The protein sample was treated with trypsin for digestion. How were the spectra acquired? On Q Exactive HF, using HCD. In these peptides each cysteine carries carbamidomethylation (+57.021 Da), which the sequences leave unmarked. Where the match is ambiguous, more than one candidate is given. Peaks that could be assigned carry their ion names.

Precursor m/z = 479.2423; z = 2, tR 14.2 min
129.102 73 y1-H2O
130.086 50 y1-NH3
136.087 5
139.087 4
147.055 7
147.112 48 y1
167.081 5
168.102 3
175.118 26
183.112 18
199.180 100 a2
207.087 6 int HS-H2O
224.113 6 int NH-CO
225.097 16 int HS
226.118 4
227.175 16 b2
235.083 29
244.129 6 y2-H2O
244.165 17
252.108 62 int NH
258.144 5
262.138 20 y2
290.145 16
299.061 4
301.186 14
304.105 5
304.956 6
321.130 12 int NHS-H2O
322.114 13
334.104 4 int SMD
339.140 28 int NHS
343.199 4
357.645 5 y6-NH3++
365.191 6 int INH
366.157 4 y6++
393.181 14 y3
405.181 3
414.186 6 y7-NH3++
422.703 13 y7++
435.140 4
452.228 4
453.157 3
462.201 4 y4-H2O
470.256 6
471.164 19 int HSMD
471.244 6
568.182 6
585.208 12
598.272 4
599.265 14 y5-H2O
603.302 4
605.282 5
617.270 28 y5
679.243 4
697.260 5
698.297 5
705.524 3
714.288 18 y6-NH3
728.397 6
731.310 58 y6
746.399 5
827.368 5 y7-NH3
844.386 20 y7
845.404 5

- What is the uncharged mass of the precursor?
  956.470 Da. Working: subtract the proton mass 1.00728 from the m/z, then multiply by 2.

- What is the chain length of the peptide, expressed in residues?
  Number of residues: 8.

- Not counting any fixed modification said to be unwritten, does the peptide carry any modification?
  The answer is no.

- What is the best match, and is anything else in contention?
  IINHSMDK (confident, 99%)

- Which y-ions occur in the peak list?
  y1, y2, y3, y5, y6 and y7.

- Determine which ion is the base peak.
  Ion: a2. m/z: 199.180. Corresponds to the first 2 residues (II), charge 1+, minus CO.